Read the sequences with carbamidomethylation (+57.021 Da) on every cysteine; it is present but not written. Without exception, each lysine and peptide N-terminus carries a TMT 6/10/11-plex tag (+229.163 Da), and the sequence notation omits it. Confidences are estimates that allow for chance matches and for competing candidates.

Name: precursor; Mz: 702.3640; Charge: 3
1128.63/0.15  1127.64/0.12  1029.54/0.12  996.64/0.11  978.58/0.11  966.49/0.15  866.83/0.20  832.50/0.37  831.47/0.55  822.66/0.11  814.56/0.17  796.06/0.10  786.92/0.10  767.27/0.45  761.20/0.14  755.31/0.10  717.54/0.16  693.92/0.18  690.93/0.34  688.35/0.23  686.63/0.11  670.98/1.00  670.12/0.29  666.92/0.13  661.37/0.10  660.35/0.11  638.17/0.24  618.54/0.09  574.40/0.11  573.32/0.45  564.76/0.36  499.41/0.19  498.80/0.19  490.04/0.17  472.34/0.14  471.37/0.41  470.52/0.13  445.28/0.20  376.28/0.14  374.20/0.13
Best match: QIPSGNLGMFGNSGAAQAR
Confidence: strong
Calculated monoisotopic mass: 2104.0687 Da
Error: +0.7 ppm
Matched intensity: 49%
Bonds covered: 8 of 18
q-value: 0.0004
Organism: Homo sapiens
Precursor neutral mass: 2104.070 Da
Residues the ladder does not order: Q1-I2, P3-G8, G11-N12, G14-A15, Q17-R19
Interpreted peaks: 374.20 y3, 445.28 y4, 471.37 b2, 472.34 b2 iso1, 490.04 y10(2+), 564.76 b9(2+), 573.32 y6, 574.40 y6 iso1, 638.17 b10(2+), 660.35 y7, 767.27 b13(2+), 831.47 y9, 832.50 y9 iso1, 866.83 b16(2+), 978.58 y10 or b8-H2O, 996.64 b8, 1127.64 b9

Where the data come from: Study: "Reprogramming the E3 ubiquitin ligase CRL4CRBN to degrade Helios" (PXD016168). Sample species: Homo sapiens. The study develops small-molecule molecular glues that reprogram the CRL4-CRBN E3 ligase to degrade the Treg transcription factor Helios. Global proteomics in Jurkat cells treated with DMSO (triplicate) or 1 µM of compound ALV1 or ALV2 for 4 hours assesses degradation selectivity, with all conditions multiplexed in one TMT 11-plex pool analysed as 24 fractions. Experimental condition: run type: fraction series; strain: Jurkat; material: cells; health: T-cell acute lymphoblastic leukemia cell line; time: 4 hours; tmt channels: vehicle (DMSO) x3, ALV1 1 µM, ALV2 1 µM; fraction: 22. The proteins underwent trypsin digestion. The mass spectrometer used was Orbitrap Fusion Lumos, with CID as the fragmentation method. Fragments were measured at unit resolution, so match them within 0.5 m/z.